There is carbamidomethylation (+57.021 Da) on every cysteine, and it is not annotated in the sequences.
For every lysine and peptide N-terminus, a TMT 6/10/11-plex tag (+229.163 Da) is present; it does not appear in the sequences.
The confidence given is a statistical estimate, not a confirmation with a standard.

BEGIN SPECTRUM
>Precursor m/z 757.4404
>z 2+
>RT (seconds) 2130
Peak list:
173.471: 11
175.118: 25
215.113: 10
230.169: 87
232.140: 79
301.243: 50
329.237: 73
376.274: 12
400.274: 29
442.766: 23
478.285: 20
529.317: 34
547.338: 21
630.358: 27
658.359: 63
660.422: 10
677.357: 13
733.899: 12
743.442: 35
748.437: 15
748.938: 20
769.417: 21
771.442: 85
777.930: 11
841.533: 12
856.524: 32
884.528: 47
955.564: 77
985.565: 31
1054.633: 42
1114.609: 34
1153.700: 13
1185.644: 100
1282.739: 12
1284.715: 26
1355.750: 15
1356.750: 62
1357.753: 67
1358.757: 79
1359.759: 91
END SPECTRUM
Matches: {"VAEEIIAVVEGR": 0.99}
PTMs: only the fixed ones; Molecular formula: C64[13C]4H117N16[15N]O21; Calculated monoisotopic mass: 1512.8714 Da; Explained intensity: 67%; Cleavages seen: 11 of 11; Source protein: Small ribosomal subunit protein uS7m (CTHT_0042390, G0SAI3); Location: 267-278
What each peak is: 175.118: y1, 215.113: y2-NH3, 230.169: cleaved tag, 232.140: y2, 301.243: a1, 329.237: b1, 400.274: b2, 529.317: b3, 630.358: y6, 658.359: b4, 743.442: y7, 748.437: precursor-H2O++, 748.938: precursor-H2O++ isotope, 771.442: b5, 856.524: y8, 884.528: b6, 955.564: b7, 985.565: y9, 1054.633: b8, 1114.609: y10, 1153.700: b9, 1185.644: y11, 1282.739: b10

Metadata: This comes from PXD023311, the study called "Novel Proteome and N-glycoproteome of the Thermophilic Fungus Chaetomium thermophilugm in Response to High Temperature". Organism of origin: Thermochaetoides thermophila. Conditions of this sample: strain: CGMCC 3.17990; material: mycelium; medium: CCM medium; time: 3 days growth; temperature: 30, 50 and 55 °C mixed in one TMT set; fraction: 14. Proteins were cut into peptides with trypsin. The instrument was Q Exactive Plus, and the fragmentation method was HCD.